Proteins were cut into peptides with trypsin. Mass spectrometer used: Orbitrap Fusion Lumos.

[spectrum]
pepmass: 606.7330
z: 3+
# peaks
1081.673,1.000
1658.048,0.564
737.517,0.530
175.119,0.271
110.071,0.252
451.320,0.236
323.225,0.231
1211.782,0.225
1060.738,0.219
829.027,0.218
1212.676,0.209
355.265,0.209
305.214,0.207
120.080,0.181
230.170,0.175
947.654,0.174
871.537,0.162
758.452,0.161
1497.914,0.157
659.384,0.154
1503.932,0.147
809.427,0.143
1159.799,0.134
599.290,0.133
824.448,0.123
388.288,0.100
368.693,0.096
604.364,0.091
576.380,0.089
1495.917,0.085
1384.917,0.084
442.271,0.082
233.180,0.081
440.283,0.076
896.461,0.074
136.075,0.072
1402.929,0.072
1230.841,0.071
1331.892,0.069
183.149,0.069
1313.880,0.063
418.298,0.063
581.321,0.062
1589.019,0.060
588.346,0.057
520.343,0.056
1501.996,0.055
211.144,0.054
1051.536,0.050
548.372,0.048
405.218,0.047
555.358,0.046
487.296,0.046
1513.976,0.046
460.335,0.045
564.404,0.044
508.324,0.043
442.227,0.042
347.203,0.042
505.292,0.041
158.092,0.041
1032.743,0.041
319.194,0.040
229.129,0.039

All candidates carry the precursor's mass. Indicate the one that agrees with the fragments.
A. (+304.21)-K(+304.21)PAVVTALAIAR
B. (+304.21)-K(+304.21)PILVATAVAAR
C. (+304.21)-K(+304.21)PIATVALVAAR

Candidate B.

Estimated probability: 0.99
Annotation:
- 1081.673: y11
- 737.517: b1
- 175.119: y1
- 1060.738: b4
- 305.214: whole tag
- 947.654: b3
- 871.537: y9
- 758.452: y8
- 659.384: y7
- 1159.799: b5
- 1384.917: b8-18
- 1402.929: b8
- 1230.841: b6
- 1331.892: b7
- 1313.880: b7-18
- 588.346: y6
- 1501.996: b9
- 487.296: y5
- 158.092: y1-17
- 1032.743: a4
- 229.129: y2-17